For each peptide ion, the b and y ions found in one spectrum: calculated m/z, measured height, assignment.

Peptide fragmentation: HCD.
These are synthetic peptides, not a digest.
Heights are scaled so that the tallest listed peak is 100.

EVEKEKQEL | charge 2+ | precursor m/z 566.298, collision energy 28
132.102 14 y1
229.118 38 b2
261.145 17 y2
389.203 21 y3
436.230 12 b7++
452.243 41 y7++
500.751 88 b8++
501.777 40 y8++
517.298 17 y4
615.298 15 b5
646.341 33 y5
743.393 22 b6
774.436 37 y6
871.452 23 b7
903.478 100 y7

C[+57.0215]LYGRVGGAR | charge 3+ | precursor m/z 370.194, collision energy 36
175.119 100 y1
246.156 5 y2
303.178 4 y3
308.188 4 y6++
336.699 32 y7++
360.199 35 y4
418.230 76 y8++
459.267 36 y5
474.772 14 y9++

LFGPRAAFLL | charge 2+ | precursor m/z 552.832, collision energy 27
132.102 24 y1
245.186 18 y2
261.160 11 b2
318.181 2 b3
357.208 4 b7++
392.254 1 y3
394.245 1 y7++
422.756 1 y8++
430.742 7 b8++
487.285 3 b9++
496.290 1 y9++
571.335 1 b5
642.372 1 b6
690.430 1 y6
713.409 20 b7
787.482 4 y7
844.504 45 y8
860.478 100 b8
973.562 53 b9
991.572 8 y9

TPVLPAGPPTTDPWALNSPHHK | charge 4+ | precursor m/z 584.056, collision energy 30
147.113 4 y1
199.108 16 b2
284.172 13 y2
298.176 31 b3
360.183 3 y6++
396.209 3 y10+++
411.260 56 b4
416.725 4 y7++
421.231 3 y3
508.313 8 b5
518.283 18 y4
534.267 4 y14+++
545.283 3 y9++
566.618 19 y15+++
579.350 11 b6
593.809 50 y10++
605.315 16 y5
636.372 100 b7
651.323 11 y11++
701.847 3 y12++
719.358 37 y6
752.371 14 y13++
800.897 92 y14++
832.442 27 y7
849.423 4 y15++
903.480 25 y8
1089.559 5 y9
1186.612 35 y10
1301.639 3 y11

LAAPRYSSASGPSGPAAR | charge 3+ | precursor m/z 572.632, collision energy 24
175.119 3 y1
185.128 31 b2
207.627 3 y4++
236.137 1 y5++
246.156 1 y2
256.166 13 b3
328.180 100 y7++
356.690 41 y8++
380.211 1 b7++
400.206 19 y9++
414.246 27 y4
423.727 5 b8++
435.725 5 y10++
459.246 9 b9++
471.267 30 y5
479.241 1 y11++
502.762 9 b10++
531.272 17 b11++
558.299 29 y6
579.799 6 b12++
623.315 5 b13++
651.826 4 b14++
655.352 67 y7
672.383 1 b6
682.339 2 y14++
700.352 1 b15++
712.374 27 y8
730.866 48 y15++
735.870 2 b16++
759.415 2 b7
766.384 73 y16++
771.389 1 b17++
799.406 19 y9
801.903 32 y17++
846.447 8 b8
870.443 1 y10
917.484 27 b9
1004.516 29 b10
1061.537 39 b11
1245.622 1 b13
1302.644 1 b14

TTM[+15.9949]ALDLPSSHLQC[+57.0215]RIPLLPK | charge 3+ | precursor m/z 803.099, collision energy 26
147.113 4 y1
203.103 9 b2
244.166 29 y2
284.197 3 y5++
350.138 13 b3
357.250 6 y3
421.175 22 b4
534.259 9 b5
567.386 5 y5
619.376 2 y10++
649.286 9 b6
680.471 3 y6
731.422 5 y12++
762.370 5 b7
823.464 95 y14++
880.006 53 y15++
920.956 3 b16++
937.519 100 y16++
994.062 47 y17++
1026.024 4 b18++
1029.580 54 y18++
1082.566 7 b19++
1103.098 22 y19++
1124.661 3 y9

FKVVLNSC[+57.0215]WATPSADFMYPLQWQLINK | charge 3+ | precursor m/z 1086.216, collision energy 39
147.113 27 y1
261.156 100 y2
276.171 33 b2
374.240 33 y3
375.239 42 b3
474.307 23 b4
487.324 41 y4
587.392 19 b5
615.382 28 y5
701.434 10 b6
788.466 5 b7
801.462 35 y6
929.520 20 y7
948.497 12 b8
1042.604 11 y8
1134.576 7 b9
1139.657 47 y9
1205.614 10 b10
1302.720 14 y10
1306.661 20 b11

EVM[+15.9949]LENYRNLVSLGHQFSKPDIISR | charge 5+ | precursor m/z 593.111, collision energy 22
175.119 4 y1
229.118 46 b2
350.703 29 y6++
376.154 16 b3
443.242 33 y11+++
462.249 9 y12+++
488.319 7 y4
499.944 4 y13+++
526.247 7 b8++
528.955 77 y14+++
531.801 12 y9++
561.977 100 y15+++
595.830 14 y10++
599.672 14 y16+++
637.686 38 y17+++
664.359 17 y11++
689.720 7 y18+++
692.870 13 y12++
700.399 16 y6
792.928 39 y14++
842.462 9 y15++

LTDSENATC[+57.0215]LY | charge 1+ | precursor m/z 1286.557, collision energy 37
182.081 6 y1
215.139 100 b2
295.165 12 y2
330.166 61 b3
417.198 41 b4
455.196 15 y3
546.241 32 b5
660.284 27 b6
731.321 42 b7